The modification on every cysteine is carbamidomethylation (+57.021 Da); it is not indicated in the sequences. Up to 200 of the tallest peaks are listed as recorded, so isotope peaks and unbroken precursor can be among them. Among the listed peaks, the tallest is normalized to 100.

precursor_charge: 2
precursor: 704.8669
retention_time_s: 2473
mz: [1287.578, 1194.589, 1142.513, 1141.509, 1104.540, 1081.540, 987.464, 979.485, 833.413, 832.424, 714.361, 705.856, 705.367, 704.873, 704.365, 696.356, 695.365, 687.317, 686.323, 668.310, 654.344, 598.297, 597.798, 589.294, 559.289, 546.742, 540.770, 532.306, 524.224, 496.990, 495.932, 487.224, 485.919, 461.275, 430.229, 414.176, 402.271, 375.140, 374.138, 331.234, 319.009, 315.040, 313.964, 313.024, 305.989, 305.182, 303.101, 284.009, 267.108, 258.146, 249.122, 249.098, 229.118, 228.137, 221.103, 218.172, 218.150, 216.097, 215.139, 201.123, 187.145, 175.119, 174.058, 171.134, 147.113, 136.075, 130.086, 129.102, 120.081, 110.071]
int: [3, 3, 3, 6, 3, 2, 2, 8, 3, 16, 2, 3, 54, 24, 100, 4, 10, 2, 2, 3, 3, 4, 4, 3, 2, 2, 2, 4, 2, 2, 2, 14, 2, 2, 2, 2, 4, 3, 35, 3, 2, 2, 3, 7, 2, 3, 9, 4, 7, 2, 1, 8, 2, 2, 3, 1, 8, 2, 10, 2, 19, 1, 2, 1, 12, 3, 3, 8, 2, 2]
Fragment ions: 110.071 -> Imm-H, 120.081 -> Imm-F, 129.102 -> y1-H2O, 130.086 -> y1-NH3, 136.075 -> Imm-Y, 147.113 -> y1, 187.145 -> a2, 201.123 -> y2-NH3, 215.139 -> b2, 216.097 -> internal NT, 218.150 -> y2, 249.122 -> internal TF, 258.146 -> y6-NH3++, 305.182 -> y3, 430.229 -> b4, 461.275 -> y5, 532.306 -> y6, 540.770 -> y10++, 559.289 -> b5-H2O, 589.294 -> y11-NH3++, 597.798 -> y11++, 598.297 -> y11++ M+1, 654.344 -> y12++, 695.365 -> y7, 696.356 -> precursor-NH3++, 714.361 -> b6, 832.424 -> y8, 979.485 -> y9, 987.464 -> b9-H2O, 1104.540 -> b10, 1194.589 -> y11
Sequence: TLNTFHYAGVSAK [very high, 99%]
PTMs: none
Monoisotopic mass: 1407.7147 Da
Backbone bonds with an ion: 11 of 12
Species: Homo sapiens
Order not shown by the fragments: G9-V10

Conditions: Species of origin: Homo sapiens. Acquired with HCD fragmentation.